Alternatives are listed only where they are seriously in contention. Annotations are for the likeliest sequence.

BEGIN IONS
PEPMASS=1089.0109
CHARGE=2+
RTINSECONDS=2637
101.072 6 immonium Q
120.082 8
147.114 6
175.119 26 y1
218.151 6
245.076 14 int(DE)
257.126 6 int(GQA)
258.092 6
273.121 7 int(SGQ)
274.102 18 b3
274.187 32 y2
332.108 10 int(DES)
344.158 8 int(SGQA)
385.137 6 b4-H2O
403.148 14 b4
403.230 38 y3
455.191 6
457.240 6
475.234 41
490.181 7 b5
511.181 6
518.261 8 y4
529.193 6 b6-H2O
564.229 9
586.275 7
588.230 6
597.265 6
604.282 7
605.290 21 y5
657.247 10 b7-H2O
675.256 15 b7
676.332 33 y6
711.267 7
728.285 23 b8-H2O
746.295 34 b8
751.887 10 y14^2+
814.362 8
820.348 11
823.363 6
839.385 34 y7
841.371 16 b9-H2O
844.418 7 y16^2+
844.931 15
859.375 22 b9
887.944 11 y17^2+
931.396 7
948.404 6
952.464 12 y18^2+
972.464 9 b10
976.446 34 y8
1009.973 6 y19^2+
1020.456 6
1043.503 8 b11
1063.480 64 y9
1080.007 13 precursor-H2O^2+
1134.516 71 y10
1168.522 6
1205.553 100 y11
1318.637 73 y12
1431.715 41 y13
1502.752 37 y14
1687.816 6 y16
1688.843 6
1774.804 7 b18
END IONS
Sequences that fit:
* SADESGQALLAASHYASDEVR: 99%
Chemical formula: C90H141N27O36
Calculated mass: 2176.0033 Da
Error: +1.8 ppm
Intensity explained: 82%
Bonds covered: 18 of 20
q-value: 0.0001
Source protein: Spectrin alpha chain, non-erythrocytic 1 (Sptan1, P16546)
Position in protein: 419-439

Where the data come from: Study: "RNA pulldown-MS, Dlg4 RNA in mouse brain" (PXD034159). Sample species: Mus musculus. Conditions of this sample: material: brain lysate; extract: RNA pulldown eluate (biotin elution). Protease used: trypsin. Measurements were performed with Q Exactive HF as the instrument.